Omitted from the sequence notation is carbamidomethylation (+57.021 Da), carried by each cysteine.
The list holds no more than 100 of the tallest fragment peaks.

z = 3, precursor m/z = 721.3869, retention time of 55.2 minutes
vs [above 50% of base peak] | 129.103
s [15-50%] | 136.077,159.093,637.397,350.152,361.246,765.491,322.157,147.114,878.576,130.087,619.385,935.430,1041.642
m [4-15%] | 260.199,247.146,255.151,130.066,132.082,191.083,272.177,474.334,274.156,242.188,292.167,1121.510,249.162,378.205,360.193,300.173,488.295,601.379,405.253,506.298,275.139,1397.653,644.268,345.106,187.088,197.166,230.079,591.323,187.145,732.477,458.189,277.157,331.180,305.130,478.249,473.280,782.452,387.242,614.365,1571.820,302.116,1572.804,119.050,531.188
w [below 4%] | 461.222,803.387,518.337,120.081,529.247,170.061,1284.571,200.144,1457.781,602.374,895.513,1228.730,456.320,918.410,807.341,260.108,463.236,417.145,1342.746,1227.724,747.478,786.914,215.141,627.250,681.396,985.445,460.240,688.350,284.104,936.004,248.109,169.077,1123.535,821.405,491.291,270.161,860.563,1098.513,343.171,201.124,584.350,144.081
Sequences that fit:
1) KYWLNDDWYLKYITLK (0.99)
Modified residues: none
Theoretical neutral mass: 2161.1248 Da
Precursor error: +6.5 ppm
Intensity explained: 77%
Backbone bonds with an ion: 14 of 15
From protein: Polyunsaturated fatty acid 5-lipoxygenase (ALOX5, P09917)
Location: 74-89
Taxon: Homo sapiens
Observed mass: 2161.139 Da
Order not shown by the fragments: K1-Y2
Assignments:
129.103	y1-18
130.087	y1-17
136.077	Y immonium
147.114	y1
159.093	W immonium
187.145	internal-IT-28
215.141	internal-IT
230.079	internal-ND
242.188	y2-18
249.162	internal-YL-28
260.199	y2
272.177	internal-WL-28
274.156	b2-18
275.139	b2-17
277.157	internal-YL
292.167	b2
300.173	internal-WL
302.116	internal-DW
322.157	internal-YW-28
345.106	internal-NDD
350.152	internal-YW
360.193	internal-YIT-18
361.246	y3
378.205	internal-YIT
405.253	internal-YLK
417.145	internal-DDW
456.320	y4-18
458.189	internal-LNDD
460.240	b3-18
461.222	b3-17
463.236	internal-YWL
474.334	y4
478.249	b3
491.291	internal-YITL
506.298	internal-KYIT
518.337	internal-LKYI
529.247	internal-WLND
531.188	internal-NDDW
614.365	y9^2
619.385	y5-18
637.397	y5
688.350	b5-17
747.478	y6-18
765.491	y6
860.563	y7-18
878.576	y7
918.410	b7-17
935.430	b7
936.004	y14^2
1041.642	y8
1121.510	b8
1227.724	y9
1228.730	y9 isotope
1284.571	b9
1342.746	y10
1397.653	b10
1457.781	y11
1571.820	y12

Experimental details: Species of origin: Homo sapiens. Proteins were subjected to digestion with trypsin. Precursors were fragmented using HCD.